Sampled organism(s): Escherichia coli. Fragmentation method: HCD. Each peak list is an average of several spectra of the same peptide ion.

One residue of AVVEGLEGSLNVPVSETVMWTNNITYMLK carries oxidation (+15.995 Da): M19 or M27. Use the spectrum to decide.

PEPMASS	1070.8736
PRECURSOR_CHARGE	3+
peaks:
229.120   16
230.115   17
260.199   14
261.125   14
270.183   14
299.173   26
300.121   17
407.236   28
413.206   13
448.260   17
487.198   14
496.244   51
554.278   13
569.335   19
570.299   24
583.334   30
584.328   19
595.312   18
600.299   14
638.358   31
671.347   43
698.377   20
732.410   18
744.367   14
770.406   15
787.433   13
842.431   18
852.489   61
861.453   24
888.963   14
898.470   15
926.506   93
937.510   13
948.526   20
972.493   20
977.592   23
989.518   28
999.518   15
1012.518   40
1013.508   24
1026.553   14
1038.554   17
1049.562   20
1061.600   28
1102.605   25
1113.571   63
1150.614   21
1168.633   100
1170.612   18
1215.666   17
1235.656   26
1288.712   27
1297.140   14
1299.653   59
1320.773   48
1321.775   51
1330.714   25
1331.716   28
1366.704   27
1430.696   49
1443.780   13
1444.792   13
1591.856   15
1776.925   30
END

The signal assigned to y5 at 671.347, y9 at 1113.571 and y10 at 1299.653 is compatible with M27 and not with M19. Modification site M27, peptide AVVEGLEGSLNVPVSETVMWTNNITYM[+15.9949]LK.

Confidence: very high, 99%
Fragment matches:
mz,ion
1168.633,b12
1113.571,y9
1299.653,y10
1430.696,y11
671.347,y5
1012.518,y8
407.236,y3
1366.704,y11-CH4SO
1235.656,y10-CH4SO
570.299,y4
1013.508,y8 iso1
1150.614,b12-H2O
698.377,b7
1049.562,y9-CH4SO
948.526,y8-CH4SO
569.335,b6
842.431,b9
898.470,y7
260.199,y2
270.183,b3
937.510,b10-H2O
413.206,internal PVSE